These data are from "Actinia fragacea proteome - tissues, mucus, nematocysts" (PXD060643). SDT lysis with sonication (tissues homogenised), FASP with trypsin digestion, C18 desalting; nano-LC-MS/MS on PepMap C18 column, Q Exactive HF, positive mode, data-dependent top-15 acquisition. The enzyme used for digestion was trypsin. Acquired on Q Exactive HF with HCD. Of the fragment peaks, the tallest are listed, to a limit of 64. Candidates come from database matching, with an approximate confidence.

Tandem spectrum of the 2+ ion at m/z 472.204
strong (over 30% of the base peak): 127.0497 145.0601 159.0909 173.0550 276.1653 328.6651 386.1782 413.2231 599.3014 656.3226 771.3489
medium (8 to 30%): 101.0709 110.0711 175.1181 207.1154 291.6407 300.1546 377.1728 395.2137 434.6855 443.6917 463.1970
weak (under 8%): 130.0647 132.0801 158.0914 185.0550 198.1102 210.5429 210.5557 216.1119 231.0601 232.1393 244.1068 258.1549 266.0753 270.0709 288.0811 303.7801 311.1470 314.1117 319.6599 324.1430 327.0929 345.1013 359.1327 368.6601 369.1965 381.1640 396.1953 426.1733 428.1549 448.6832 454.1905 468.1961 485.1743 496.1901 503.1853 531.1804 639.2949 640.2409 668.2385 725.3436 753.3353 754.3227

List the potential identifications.
GDN[Deamidated]GWHTR
How sure: almost certain, 99%

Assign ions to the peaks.
y1 +R 175.12; y2 +T 276.17; y3 +H 413.22; y4 +W 599.30; y4^2+ 300.15; y5 +G 656.32; y5^2+ 328.67; y6 +N[Deamidated] 771.35; y6^2+ 386.18; y7^2+ +D 443.69; b2 +GD 173.06; b3 +N[Deamidated] 288.08; b4 +G 345.10; b5 +W 531.18; b6 +H 668.24; y1-NH3 158.09; y2-H2O 258.15; y3-H2O 395.21; y3-NH3 396.20; y4-NH3^2+ 291.64; y5-NH3 639.29; y5-H2O^2+ 319.66; y6-H2O 753.34; y6-NH3 754.32; y6-H2O^2+ 377.17; y7-H2O^2+ 434.69; b3-H2O 270.07; b4-H2O 327.09; a2 145.06; a5 503.19; a6 640.24; prec-H2O^2+ 463.20; internal GW-CO 216.11; internal DN[Deamidated] 231.06; internal GW 244.11; internal WH 324.14; internal N[Deamidated]GW 359.13; internal GWH 381.16; internal N[Deamidated]GWH 496.19; imm H 110.07; imm W 159.09

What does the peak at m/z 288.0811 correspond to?
Ion: b3. m/z: 288.0811. Corresponds to the first 3 residues (GDN), charge 1+.

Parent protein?
DELTA-actitoxin-Ate1a (P61915, Actinia tenebrosa), residues 180 to 187.